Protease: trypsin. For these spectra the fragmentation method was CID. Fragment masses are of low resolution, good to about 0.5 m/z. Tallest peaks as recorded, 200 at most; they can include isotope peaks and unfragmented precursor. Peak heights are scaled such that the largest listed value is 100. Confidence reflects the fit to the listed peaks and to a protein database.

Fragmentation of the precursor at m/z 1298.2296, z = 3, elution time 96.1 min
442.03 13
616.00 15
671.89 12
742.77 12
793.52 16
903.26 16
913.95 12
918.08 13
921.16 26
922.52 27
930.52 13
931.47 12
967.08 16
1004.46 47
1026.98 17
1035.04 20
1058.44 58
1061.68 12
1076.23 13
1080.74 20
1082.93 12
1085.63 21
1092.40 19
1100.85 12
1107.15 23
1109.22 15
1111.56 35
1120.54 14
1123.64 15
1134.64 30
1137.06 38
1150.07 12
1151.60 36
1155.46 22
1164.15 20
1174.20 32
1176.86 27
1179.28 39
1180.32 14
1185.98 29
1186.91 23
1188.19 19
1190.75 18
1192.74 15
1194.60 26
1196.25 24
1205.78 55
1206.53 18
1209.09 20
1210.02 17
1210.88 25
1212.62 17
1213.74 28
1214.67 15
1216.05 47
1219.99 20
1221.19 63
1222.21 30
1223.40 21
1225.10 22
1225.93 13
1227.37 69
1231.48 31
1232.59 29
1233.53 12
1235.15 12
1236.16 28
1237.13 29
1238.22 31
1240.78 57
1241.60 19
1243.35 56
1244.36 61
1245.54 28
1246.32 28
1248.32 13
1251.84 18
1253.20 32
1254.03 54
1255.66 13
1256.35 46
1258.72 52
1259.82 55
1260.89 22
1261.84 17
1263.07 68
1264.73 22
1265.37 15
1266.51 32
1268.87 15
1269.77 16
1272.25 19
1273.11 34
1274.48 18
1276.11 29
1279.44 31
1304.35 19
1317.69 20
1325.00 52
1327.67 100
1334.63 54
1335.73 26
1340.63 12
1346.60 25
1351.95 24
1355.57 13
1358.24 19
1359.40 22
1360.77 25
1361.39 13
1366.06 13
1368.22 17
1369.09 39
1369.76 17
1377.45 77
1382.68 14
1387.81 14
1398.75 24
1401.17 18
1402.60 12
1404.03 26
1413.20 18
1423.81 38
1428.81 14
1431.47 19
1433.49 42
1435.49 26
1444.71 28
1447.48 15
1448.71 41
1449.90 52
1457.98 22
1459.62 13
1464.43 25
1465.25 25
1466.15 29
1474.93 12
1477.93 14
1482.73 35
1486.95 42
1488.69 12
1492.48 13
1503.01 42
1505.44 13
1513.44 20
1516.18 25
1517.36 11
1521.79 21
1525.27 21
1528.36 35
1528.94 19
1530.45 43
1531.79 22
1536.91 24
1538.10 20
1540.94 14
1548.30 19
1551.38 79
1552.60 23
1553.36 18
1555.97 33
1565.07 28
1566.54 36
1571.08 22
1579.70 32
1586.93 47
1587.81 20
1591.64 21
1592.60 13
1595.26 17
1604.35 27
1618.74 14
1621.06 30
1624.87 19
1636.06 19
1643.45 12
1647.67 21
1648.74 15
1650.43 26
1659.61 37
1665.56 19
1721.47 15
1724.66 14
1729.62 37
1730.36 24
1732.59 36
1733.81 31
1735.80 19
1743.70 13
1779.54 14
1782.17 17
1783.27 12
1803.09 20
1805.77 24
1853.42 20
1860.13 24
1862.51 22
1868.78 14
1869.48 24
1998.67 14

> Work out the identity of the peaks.
1327.67 y20^2 | 1551.38 b24^2 | 1058.44 y8 | 1205.78 y9 | 1334.63 y10 | 1530.45 y23^2 | 1486.95 b23^2 | 1179.28 y27^3 | 1729.62 b27^2 | 1659.61 y25^2 | 1732.59 b14 or y26^2 | 1194.60 y18^2 | 1335.73 y10 13C | 1860.13 b29^2 | 1092.40 b9 | 1401.17 y21^2 | 1868.78 y14

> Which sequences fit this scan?
VEEAFEEEEFHEVQEYFEEEEFHEVEEFIR
P(correct): 99%

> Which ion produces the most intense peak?
What appears at m/z 1327.67 is y20^2, namely the last 20 residues (HEVQEYFEEEEFHEVEEFIR), charge 2+.

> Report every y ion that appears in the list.
y8, y9, y10, y14, y18, y20, y21, y23, y25 and y27.